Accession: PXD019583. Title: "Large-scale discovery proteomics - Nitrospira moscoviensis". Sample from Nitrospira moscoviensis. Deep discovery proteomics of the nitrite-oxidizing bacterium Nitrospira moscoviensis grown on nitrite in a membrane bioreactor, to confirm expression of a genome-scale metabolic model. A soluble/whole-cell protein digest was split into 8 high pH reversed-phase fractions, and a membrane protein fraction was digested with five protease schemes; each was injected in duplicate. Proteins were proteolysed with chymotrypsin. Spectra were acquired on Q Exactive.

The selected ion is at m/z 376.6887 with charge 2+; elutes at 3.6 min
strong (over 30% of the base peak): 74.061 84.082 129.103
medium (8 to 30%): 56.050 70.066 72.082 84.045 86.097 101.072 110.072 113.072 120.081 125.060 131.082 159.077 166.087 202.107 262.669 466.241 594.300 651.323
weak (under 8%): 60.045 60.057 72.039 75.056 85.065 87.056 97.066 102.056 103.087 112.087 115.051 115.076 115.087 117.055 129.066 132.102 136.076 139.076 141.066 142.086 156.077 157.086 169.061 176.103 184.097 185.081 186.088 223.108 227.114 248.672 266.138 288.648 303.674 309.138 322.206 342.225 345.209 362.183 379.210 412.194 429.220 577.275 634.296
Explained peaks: {"y1 +F": 166.087, "y2 +G": 223.108, "y3 +R": 379.210, "y4 +S": 466.241, "y5 +Q": 594.300, "y6 +G": 651.323, "b2 +TG": 159.077, "y3-NH3": 362.183, "y5-NH3": 577.275, "y5-H2O++": 288.648, "y6-NH3": 634.296, "b2-H2O": 141.066, "a1": 74.061, "a2": 131.082, "internal-GQSR": 429.220, "imm S": 60.045, "imm Q-NH3": 84.045, "imm Q": 101.072, "imm R-NH3": 112.087, "imm F": 120.081}
First choice: TGQSRGF
Assignment confidence: almost certain, 99%
Modifications: none; Cleavages seen: 6 of 6; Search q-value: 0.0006; Order taken from the database: none